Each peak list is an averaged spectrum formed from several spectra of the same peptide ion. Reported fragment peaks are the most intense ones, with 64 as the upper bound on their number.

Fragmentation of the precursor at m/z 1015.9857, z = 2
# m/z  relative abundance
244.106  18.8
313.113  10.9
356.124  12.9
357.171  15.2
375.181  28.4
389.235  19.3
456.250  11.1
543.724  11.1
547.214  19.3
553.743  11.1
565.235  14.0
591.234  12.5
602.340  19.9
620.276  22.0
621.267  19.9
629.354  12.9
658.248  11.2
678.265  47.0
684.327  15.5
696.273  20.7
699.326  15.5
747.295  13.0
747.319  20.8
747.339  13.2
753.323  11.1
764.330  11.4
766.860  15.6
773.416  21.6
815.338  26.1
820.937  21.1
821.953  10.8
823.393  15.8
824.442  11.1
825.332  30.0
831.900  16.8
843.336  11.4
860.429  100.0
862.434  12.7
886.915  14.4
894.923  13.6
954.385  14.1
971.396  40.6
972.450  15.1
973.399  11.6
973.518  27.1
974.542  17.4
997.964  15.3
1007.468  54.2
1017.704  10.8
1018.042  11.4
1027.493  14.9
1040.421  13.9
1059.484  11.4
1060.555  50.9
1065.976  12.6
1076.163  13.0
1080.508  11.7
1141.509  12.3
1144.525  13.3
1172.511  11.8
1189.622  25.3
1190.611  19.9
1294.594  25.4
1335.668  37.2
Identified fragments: 389.235 y3+ +LEK; 602.340 y5+ +NV; 773.416 y7+ +GN; 860.429 y8+ +S; 973.518 y9+ +I; 1060.555 y10+ +S; 1335.668 y12+ +FQ; 244.106 b2+ +GW; 565.235 b5+ +FSS; 696.273 b6+ +M; 843.336 b7+ +F; 971.396 b8+ +Q; 547.214 b5-H2O+; 678.265 b6-H2O+; 825.332 b7-H2O+; 954.385 b8-NH3+; 1040.421 b9-H2O+; 815.338 a7+; 1007.468 prec-NH3++
Candidates:
#1 GWFSSMFQSISGNNVLEK: 0.99
Modifications: none
Calculated monoisotopic mass: 2029.9568 Da
Intensity explained: 47%
Bonds covered: 10 of 17
Order not fixed by the main ion series: G1-W2, F3-S5, G12-N13, N14-V15, L16-K18

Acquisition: Source species: Zea mays. The fragmentation method was CID.